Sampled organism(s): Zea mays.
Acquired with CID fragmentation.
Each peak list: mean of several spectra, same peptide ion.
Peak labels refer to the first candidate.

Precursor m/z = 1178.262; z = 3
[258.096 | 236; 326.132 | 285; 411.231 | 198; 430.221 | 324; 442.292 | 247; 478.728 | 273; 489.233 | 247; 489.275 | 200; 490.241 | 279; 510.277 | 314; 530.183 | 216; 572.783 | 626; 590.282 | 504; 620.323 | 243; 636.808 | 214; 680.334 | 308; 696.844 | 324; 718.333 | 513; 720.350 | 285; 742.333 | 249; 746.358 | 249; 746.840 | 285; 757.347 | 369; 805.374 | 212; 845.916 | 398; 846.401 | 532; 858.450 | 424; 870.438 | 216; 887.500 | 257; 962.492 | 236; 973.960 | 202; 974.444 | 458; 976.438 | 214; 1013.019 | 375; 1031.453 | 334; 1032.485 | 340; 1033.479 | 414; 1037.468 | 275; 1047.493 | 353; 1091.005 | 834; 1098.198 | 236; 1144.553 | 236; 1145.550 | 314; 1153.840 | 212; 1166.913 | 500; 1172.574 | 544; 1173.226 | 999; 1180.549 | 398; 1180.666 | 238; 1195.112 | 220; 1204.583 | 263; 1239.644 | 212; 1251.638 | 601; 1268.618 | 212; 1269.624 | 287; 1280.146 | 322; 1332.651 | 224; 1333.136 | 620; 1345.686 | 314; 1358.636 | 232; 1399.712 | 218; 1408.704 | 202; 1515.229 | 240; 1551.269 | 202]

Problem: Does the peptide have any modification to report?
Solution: Modifications to report: none.

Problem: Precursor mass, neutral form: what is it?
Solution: From (m/z − 1.00728) × 3 we get 3531.764 Da.

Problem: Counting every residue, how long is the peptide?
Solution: Number of residues: 31.

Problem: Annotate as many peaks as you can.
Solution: 489.233 y4 | 590.282 y5 | 718.333 y6 | 846.401 y7 | 974.444 y8 | 1031.453 y9 | 1144.553 y10 | 572.783 y10²⁺ | 636.808 y11²⁺ | 680.334 y12²⁺ | 845.916 y15²⁺ | 973.960 y17²⁺ | 1047.493 y18²⁺ | 1091.005 y19²⁺ | 430.221 b4 | 757.347 b7 | 870.438 b8 | 1239.644 b11 | 478.728 y8-H2O²⁺ | 1195.112 y21-H2O²⁺ | 1172.574 precursor-NH3³⁺ | 1145.550 y10 13C

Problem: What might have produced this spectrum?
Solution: QLTSPETLQQLISFQQSLMSQLGQQQTGQER
How sure: 99%

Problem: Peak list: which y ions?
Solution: y4, y5, y6, y7, y8, y9, y10, y11, y12, y15, y17, y18 and y19.